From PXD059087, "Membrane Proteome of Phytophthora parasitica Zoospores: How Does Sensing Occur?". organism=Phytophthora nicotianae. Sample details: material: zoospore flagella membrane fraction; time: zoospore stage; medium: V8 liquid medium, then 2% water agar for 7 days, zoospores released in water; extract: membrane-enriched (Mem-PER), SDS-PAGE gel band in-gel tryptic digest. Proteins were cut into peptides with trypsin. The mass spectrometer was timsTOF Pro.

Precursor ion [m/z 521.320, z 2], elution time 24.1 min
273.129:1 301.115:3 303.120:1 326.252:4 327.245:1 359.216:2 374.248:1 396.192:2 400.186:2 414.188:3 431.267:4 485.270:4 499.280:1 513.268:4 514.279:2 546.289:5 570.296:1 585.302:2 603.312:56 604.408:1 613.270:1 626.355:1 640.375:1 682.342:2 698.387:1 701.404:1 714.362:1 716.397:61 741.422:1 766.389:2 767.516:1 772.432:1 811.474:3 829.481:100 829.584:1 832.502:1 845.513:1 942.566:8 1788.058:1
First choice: VIILGDGAVGK - 99%
Theoretical neutral mass: 1040.6230 Da | Matched intensity: 83% | Backbone bonds with an ion: 6 of 10 | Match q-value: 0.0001 | Neutral mass: 1040.625 Da
Marked peaks:
301.115,int GDGA
431.267,y5
546.289,y6
585.302,y7-H2O
603.312,y7
698.387,y8-H2O
716.397,y8
811.474,y9-H2O
829.481,y9
942.566,y10